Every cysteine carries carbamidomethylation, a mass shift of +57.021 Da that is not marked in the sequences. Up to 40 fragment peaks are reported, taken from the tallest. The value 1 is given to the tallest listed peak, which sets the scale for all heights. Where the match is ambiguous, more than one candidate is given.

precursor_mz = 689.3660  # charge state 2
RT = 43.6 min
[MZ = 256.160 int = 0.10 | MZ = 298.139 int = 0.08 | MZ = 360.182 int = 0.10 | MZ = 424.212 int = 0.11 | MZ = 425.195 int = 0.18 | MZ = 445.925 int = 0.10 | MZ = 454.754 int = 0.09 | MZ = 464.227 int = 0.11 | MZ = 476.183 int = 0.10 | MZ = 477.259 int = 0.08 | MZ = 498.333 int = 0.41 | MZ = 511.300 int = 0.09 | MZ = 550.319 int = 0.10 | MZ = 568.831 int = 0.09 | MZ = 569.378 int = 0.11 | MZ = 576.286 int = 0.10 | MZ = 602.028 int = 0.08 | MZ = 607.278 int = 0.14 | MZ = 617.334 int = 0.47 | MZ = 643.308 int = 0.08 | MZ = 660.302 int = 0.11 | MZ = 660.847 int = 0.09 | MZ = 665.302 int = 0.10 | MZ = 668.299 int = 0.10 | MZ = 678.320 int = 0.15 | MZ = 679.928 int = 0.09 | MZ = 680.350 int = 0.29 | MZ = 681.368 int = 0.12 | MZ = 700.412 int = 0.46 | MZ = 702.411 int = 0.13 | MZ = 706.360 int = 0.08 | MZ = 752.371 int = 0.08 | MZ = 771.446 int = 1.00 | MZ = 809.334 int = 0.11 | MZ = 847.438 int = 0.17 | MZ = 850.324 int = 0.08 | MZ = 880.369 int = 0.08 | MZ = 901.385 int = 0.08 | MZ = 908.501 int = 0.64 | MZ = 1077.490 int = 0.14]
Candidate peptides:
#1 GSPDIHAMAPLIR (high)
Modified residues: none; Explained intensity: 61%; Measured neutral mass: 1376.717 Da; Termini: one end was not made by the enzyme; Order taken from the database: P3-D4, P10-R13
Assignments:
y4	498.333
y5	569.378
y6	700.412
y7	771.446
y8	908.501
y8 2+	454.754
y9 2+	511.300
y11 2+	617.334
y12 2+	660.847
b6	607.278
b7	678.320
b7-H2O	660.302
precursor-H2O 2+	680.350
internal PDIHAM	665.302

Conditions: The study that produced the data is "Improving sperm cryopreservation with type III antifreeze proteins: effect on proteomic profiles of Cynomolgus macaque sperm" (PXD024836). Sample details: organism: Macaca fascicularis; material: sperm. The proteins underwent trypsin digestion. Spectrometer: timsTOF Pro.